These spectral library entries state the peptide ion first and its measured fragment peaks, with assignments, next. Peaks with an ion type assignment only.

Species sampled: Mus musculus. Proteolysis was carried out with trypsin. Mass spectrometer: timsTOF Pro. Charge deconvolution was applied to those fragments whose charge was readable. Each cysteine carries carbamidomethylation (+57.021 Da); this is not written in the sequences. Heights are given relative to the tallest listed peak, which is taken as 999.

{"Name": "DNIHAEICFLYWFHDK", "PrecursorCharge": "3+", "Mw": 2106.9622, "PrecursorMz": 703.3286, "ms2": [[399.198, 122, "y3"], [480.219, 74, "b4"], [504.749, 94, "y7^2+"], [546.266, 172, "y4"], [652.303, 78, "a6"], [680.299, 330, "b6"], [732.346, 627, "y5"], [793.383, 375, "b7"], [877.393, 53, "y6-18"], [895.407, 999, "y6"], [953.413, 382, "b8"], [1008.490, 294, "y7"], [1100.480, 253, "b9"], [1155.557, 85, "y8"], [1213.562, 120, "b10"], [1315.591, 46, "y9"], [1765.814, 160, "y13"], [1878.903, 35, "y14"], [2107.960, 773, "parent"]]}
Est. probability: 99%